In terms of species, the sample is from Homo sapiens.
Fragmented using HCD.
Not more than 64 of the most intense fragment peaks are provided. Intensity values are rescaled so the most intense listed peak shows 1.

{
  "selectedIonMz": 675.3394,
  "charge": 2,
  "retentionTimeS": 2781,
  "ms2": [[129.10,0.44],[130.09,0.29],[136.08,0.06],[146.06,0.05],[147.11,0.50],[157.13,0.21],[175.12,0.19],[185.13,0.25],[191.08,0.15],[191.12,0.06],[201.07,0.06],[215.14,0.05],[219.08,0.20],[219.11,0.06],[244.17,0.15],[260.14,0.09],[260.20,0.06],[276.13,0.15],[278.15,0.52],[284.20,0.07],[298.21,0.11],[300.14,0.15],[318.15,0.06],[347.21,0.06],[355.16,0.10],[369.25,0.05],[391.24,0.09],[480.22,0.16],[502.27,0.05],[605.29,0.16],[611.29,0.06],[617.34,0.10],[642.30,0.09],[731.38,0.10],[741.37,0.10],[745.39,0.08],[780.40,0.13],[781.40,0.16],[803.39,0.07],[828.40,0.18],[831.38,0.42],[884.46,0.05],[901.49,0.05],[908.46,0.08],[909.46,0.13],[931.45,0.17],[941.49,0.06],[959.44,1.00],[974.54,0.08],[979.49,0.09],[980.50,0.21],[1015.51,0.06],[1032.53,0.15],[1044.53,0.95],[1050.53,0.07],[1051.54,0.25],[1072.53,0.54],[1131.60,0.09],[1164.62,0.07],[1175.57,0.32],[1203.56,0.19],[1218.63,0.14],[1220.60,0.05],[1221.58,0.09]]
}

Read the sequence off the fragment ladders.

The precursor, m/z 675.3394 with charge state 2+, has neutral mass 1348.664 Da.

y series, reading in from the C-terminus, initial value water plus a proton (19.018):
y1 147.11: +128.09 = K
y2 278.15: +131.04 = M
y3 391.24: +113.09 = L/I
y(n) 745.39: +354.15 = a stretch of undetermined residues
y(n) 901.49: +156.10 = R
y(n) 1032.53: +131.04 = M
y(n) 1131.60: +99.07 = V
y(n) 1218.63: +87.03 = S
The last y ion falls 131.04 short of MH+, which corresponds to M

b series | from N-terminus | start H+ (1.007):
b2 219.08: +218.07 = perhaps A + M(+15.99), or M + S (order unknown)
b3 318.15: +99.07 = V
b5 605.29: +287.14 = perhaps M + R, or T + W (order unknown)
b7 831.38: +226.09 = perhaps E + P (order unknown)
b8 959.44: +128.06 = Q
b9 1072.53: +113.09 = L/I
b10 1203.56: +131.03 = M
Interval from the last b ion to the full peptide (MH+ less H2O): 128.10 = K

Sequence with mass gaps: MSVMR(226.09 Da)QLMK. Each L may be isoleucine.

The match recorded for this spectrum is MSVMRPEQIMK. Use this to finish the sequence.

226.09 Da is PE, whose residues add up to 226.095.
Peptide mass: 1348.667 Da (calculated).

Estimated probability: 99%
What each peak is: 129.10 [y1-18]; 130.09 [y1-17]; 147.11 [y1]; 191.08 [a2]; 201.07 [b2-18]; 219.08 [b2]; 260.14 [y2-18]; 278.15 [y2]; 300.14 [b3-18]; 318.15 [b3]; 355.16 [internal PEQ]; 391.24 [y3]; 480.22 [b8^2+]; 502.27 [y4-17]; 605.29 [b5]; 745.39 [y6]; 803.39 [a7]; 831.38 [b7]; 884.46 [y7-17]; 901.49 [y7]; 931.45 [a8]; 959.44 [b8]; 1015.51 [y8-17]; 1032.53 [y8]; 1044.53 [a9]; 1072.53 [b9]; 1131.60 [y9]; 1175.57 [a10]; 1203.56 [b10]; 1218.63 [y10]